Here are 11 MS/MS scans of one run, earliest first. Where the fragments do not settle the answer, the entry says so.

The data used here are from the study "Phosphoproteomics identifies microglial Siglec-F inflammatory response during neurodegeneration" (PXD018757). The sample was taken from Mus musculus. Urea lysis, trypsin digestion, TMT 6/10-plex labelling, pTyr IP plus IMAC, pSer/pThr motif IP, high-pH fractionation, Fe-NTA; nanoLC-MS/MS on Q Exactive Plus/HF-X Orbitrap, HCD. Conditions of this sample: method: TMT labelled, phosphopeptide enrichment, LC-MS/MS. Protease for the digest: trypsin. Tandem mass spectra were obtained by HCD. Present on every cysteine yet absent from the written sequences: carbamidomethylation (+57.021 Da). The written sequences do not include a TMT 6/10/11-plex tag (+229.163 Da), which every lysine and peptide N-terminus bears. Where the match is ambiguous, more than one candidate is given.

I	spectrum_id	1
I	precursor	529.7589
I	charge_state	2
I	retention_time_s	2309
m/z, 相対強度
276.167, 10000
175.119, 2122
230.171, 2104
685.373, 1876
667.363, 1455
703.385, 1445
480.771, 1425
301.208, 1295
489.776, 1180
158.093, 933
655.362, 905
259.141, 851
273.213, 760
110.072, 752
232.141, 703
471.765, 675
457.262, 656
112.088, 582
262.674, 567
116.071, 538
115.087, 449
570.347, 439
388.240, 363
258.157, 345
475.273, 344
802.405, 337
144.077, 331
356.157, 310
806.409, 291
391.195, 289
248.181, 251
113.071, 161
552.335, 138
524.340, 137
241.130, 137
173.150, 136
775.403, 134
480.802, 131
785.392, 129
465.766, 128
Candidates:
1. ASS(ph)LDTR (highly likely)
Protein: Voltage-dependent calcium channel beta subunit-associated regulatory protein (Cbarp, Q66L44)
Position in protein: 311-317
Order not fixed by the main ion series: S3-L4
Fragment annotation:
y2 276.17
y1 175.12
whole tag 230.17
b5-98 685.37
p-98^2 480.77
b1 301.21
y1-17 158.09
y2-17 259.14
a1 273.21
b3-98 457.26
imm. R-17 112.09
b4-98 570.35
b2 388.24
y2-18 258.16
y3 391.20

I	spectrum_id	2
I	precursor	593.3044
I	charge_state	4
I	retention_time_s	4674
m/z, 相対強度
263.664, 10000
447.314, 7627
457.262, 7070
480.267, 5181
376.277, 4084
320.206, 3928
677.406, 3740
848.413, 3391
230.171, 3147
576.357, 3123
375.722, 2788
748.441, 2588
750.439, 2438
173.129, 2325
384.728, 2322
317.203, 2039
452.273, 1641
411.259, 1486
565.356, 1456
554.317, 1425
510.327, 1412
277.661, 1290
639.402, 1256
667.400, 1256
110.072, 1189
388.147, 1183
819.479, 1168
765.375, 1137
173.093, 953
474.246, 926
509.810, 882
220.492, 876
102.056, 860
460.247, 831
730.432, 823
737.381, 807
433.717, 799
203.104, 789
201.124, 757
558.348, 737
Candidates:
1. TGS(ph)PLTVATGNDQAATEAK (highly likely)
2. T(ph)GSPLTVATGNDQAATEAK (less likely)
The peaks do not settle the modification site.
Protein: SH3-containing GRB2-like protein 3-interacting protein 1 (Sgip1, Q8VD37)
Position in protein: 263-281
Order not fixed by the main ion series: T1-L5, T6-Q13
Fragment annotation under the best match:
y2 447.31
b3-98 457.26
y1 376.28
y4 677.41
b6-18 848.41
whole tag 230.17
y3 576.36
y5 748.44
internal TV-28 173.13
internal PLTV 411.26
b4-98 554.32
b5-98 667.40
internal TGND 388.15
y6 819.48
b5 765.38
internal AT 173.09
imm. E 102.06
y5-18 730.43
a5 737.38
internal TV 201.12
y3-18 558.35

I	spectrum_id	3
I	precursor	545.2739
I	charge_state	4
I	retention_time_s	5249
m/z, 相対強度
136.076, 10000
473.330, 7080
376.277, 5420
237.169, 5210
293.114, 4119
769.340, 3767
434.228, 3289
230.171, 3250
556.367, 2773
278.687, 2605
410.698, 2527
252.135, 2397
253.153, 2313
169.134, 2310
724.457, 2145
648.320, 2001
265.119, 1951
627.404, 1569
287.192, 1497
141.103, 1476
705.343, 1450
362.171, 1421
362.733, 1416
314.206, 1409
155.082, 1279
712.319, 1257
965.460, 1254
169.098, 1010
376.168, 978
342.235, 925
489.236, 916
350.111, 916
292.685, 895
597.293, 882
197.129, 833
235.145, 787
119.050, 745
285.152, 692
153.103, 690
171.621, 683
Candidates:
1. GM(ox)YDGPVYEVPAT(ph)PK (almost certain)
Protein: Dihydropyrimidinase-related protein 1 (Crmp1, P97427)
Position in protein: 497-511
Order not fixed by the main ion series: P6-V7, Y8-T13
Fragment annotation:
imm. Y 136.08
y2 473.33
y1 376.28
y2^2 237.17
internal YE 293.11
b5 769.34
b2 434.23
whole tag 230.17
y3-98 556.37
y3-98^2 278.69
internal PV-28 169.13
y5-98 724.46
b4-64 648.32
internal YE-28 265.12
y4-98 627.40
b1 287.19
internal PA-28 141.10
b5-64 705.34
y5-98^2 362.73
y4-98^2 314.21
internal GP 155.08
b4 712.32
b7 965.46
internal PA 169.10
internal PVYE 489.24
internal PAT(ph) 350.11
b3 597.29
internal PV 197.13

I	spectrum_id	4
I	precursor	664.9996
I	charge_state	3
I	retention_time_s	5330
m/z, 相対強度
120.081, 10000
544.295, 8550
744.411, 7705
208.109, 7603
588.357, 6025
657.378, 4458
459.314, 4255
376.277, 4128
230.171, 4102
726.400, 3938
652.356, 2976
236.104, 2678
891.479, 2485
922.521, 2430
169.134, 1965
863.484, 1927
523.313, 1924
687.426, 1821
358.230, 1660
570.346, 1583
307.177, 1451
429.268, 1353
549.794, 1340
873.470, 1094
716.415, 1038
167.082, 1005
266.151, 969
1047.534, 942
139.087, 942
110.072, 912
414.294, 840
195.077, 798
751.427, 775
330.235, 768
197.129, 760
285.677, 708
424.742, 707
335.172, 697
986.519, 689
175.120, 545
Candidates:
1. QADLSFSS(ph)PVEM(ox)K (more likely than not)
2. QADLSFS(ph)SPVEM(ox)K (less likely)
The peaks do not settle the modification site.
Protein: Heterogeneous nuclear ribonucleoproteins C1/C2 (Hnrnpc, Q9Z204)
Position in protein: 225-237
Fragment annotation under the best match:
imm. F 120.08
b3 544.30
b5 744.41
y3-64 588.36
b4 657.38
y2-64 459.31
y1 376.28
whole tag 230.17
b5-18 726.40
y3 652.36
b6 891.48
internal PV-28 169.13
a6 863.48
y2 523.31
y4-64 687.43
b1 358.23
b2 429.27
b6-18 873.47
a5 716.42
b8-98 1047.53
y4 751.43
a1 330.24
internal PV 197.13
y5^2 424.74

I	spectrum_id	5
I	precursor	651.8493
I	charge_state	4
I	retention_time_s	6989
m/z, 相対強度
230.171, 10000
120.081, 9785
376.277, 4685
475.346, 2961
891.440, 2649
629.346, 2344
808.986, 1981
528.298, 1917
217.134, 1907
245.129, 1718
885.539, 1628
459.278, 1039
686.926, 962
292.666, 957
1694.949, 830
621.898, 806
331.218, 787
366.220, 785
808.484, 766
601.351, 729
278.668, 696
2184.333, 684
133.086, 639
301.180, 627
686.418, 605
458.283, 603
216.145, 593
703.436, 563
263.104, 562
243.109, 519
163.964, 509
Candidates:
1. TQS(ph)TFDPFEKPANQVK (highly likely)
2. TQST(ph)FDPFEKPANQVK (less likely)
The peaks do not settle the modification site.
Protein: Cyclin-dependent kinase 14 (Cdk14, O35495)
Position in protein: 76-91
Order not fixed by the main ion series: S3-D6, P7-F8, P11-Q14
Fragment annotation under the best match:
whole tag 230.17
imm. F 120.08
y1 376.28
y2 475.35
b6-98 891.44
b4-98 629.35
b3-98 528.30
internal PF-28 217.13
internal PF 245.13
y6 885.54
b2 459.28
y8^2 13C 686.93
y7^2 621.90
b1 331.22
y10^2 808.48
y8^2 686.42
internal FD 263.10
internal NQ 243.11

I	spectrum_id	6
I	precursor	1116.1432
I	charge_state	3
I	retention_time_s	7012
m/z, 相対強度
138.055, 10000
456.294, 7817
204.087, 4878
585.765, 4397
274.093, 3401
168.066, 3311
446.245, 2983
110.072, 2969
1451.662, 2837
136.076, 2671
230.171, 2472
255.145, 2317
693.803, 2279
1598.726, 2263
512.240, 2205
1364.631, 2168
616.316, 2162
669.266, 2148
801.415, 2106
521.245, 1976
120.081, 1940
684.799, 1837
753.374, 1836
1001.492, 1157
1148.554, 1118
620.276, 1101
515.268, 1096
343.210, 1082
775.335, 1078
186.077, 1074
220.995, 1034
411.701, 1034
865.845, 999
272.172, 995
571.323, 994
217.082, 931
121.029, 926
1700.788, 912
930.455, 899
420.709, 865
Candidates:
1. TDS(ph)THSSNESEYTFSSEFAETEDIAPR (more likely than not)
2. TDST(ph)HSSNESEYTFSSEFAETEDIAPR (less likely)
3. TDSTHS(ph)SNESEYTFSSEFAETEDIAPR (less likely)
The peaks do not settle the modification site.
Protein: Unconventional myosin-Va (Myo5a, Q99104)
Position in protein: 1113-1139
Fragment annotation under the best match:
y4 456.29
b9-98^2 585.77
b2 446.25
imm. H 110.07
y13 1451.66
imm. Y 136.08
whole tag 230.17
y2-17 255.15
b11-98^2 693.80
y14 1598.73
y12 1364.63
b4-98 616.32
b10-18^2 669.27
y7 801.42
b8-98^2 521.25
imm. F 120.08
b5-98 753.37
y9 1001.49
y10 1148.55
b3-98 515.27
y3 343.21
b12-98^2 775.34
b13-18^2 865.85
y2 272.17
y5 571.32
internal ES 217.08
y8 930.46
b6-98^2 420.71

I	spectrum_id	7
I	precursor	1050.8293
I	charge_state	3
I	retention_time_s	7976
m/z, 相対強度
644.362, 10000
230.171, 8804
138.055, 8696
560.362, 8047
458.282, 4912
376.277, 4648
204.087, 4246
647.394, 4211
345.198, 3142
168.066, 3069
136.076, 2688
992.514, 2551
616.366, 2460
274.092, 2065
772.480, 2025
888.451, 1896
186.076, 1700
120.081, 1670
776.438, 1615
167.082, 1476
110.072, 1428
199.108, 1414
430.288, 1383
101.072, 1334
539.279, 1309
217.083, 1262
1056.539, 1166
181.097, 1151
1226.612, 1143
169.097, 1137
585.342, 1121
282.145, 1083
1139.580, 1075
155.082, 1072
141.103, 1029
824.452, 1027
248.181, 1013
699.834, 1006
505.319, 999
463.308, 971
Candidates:
1. DLWPM(ox)VS(ph)PEDTQSLSFSEESPSK (highly likely)
Protein: Microtubule-associated protein 1A (Map1a, Q9QYR6)
Position in protein: 1171-1193
Order not fixed by the main ion series: P4-M5, V6-L14, S17-E18
Fragment annotation:
b3 644.36
whole tag 230.17
y3 560.36
b2 458.28
y1 376.28
y4 647.39
b1 345.20
y7 992.51
a3 616.37
b5 888.45
imm. F 120.08
y5 776.44
a2 430.29
imm. Q 101.07
internal DT 217.08
b7-98 1056.54
y9 1226.61
y8 1139.58
b5-64 824.45
y2 463.31

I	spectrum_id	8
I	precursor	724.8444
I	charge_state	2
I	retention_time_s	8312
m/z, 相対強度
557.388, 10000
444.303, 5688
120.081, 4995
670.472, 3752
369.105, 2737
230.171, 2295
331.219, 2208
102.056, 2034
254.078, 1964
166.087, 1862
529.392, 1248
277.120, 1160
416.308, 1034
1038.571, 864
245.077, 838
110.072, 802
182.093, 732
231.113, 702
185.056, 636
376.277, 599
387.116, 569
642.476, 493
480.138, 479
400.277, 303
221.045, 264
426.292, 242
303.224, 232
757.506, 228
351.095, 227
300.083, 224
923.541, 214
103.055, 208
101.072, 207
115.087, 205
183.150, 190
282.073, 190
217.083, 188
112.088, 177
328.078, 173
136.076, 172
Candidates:
1. TLLLSS(ph)DDEF (almost certain)
Protein: Transmembrane protein 184B (Tmem184b, Q8BG09)
Position in protein: 398-407
Order not fixed by the main ion series: S6-E9
Fragment annotation:
b3 557.39
b2 444.30
imm. F 120.08
b4 670.47
whole tag 230.17
b1 331.22
imm. E 102.06
y1 166.09
a3 529.39
y2-18 277.12
a2 416.31
internal DE 245.08
a4 642.48
b2-18 426.29
a1 303.22
b5 757.51
internal DE-28 217.08

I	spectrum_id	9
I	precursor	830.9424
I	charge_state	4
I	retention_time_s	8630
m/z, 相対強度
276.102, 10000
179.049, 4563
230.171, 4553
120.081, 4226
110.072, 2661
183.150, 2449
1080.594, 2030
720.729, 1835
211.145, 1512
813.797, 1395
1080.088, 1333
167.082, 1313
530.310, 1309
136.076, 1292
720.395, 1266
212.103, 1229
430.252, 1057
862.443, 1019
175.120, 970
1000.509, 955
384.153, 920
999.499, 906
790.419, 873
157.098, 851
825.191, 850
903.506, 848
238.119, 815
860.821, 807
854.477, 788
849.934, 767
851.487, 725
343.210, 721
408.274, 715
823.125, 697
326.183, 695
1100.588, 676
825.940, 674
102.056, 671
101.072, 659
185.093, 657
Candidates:
1. AEVSSSIYFHKPRES(ph)PPLLPLGTPC (more likely than not)
2. AEVSSSIY(ph)FHKPRESPPLLPLGTPC (less likely)
3. AEVSSSIYFHKPRESPPLLPLGT(ph)PC (less likely)
The peaks do not settle the modification site.
Protein: G-protein coupled receptor 37-like 1 (Gpr37l1, Q99JG2)
Position in protein: 457-481
Fragment annotation under the best match:
y2 276.10
y1 179.05
whole tag 230.17
imm. F 120.08
imm. H 110.07
internal PL-28 183.15
b15-98^2 13C 1080.59
internal PL 211.15
b15-98^2 1080.09
imm. Y 136.08
b2 430.25
b6 790.42
b7 903.51
b11^2 854.48
imm. E 102.06

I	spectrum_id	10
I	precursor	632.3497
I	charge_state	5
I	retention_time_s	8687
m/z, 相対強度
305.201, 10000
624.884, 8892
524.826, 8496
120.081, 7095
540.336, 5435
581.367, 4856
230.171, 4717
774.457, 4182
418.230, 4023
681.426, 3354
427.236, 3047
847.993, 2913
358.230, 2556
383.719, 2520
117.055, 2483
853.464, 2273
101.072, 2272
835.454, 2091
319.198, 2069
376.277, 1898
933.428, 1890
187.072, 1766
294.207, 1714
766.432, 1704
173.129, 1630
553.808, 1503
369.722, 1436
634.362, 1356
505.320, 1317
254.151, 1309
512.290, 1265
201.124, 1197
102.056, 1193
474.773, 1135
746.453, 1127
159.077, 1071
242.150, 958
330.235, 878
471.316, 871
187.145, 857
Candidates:
1. QLS(ph)PESLGTLQFGELSLGKEEK (almost certain)
Protein: Microtubule-associated protein 1A (Map1a, Q9QYR6)
Position in protein: 1203-1224
Order not fixed by the main ion series: S3-Q11, G13-E14, G18-K19
Fragment annotation:
y7^2 624.88
y5^2 524.83
imm. F 120.08
b3-98 540.34
y6^2 581.37
whole tag 230.17
y10^2 774.46
y8^2 681.43
y11^2 847.99
b1 358.23
b6-98 853.46
imm. Q 101.07
y1 376.28
b6-18 933.43
internal GE 187.07
b5-98 766.43
internal SL-28 173.13
y3 634.36
y2 505.32
internal SL 201.12
imm. E 102.06
internal GT 159.08
internal LQ 242.15
a1 330.24
b2 471.32

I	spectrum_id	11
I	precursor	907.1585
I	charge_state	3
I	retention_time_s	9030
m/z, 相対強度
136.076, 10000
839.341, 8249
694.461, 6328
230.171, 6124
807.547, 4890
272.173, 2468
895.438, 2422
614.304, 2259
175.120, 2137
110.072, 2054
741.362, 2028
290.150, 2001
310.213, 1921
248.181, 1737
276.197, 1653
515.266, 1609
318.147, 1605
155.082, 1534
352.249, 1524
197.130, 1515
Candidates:
1. SES(ph)PEPGYVVTSSGLLLPVLLPR (more likely than not)
2. S(ph)ESPEPGYVVTSSGLLLPVLLPR (less likely)
The peaks do not settle the modification site.
Protein: Alsin (Als2, Q920R0)
Position in protein: 1456-1478
Fragment annotation under the best match:
imm. Y 136.08
b5 839.34
y6 694.46
whole tag 230.17
y7 807.55
y2 272.17
b7-98 895.44
y1 175.12
b5-98 741.36
internal LPV 310.21
b3-98 515.27
internal PGY 318.15
internal PG 155.08
internal PV 197.13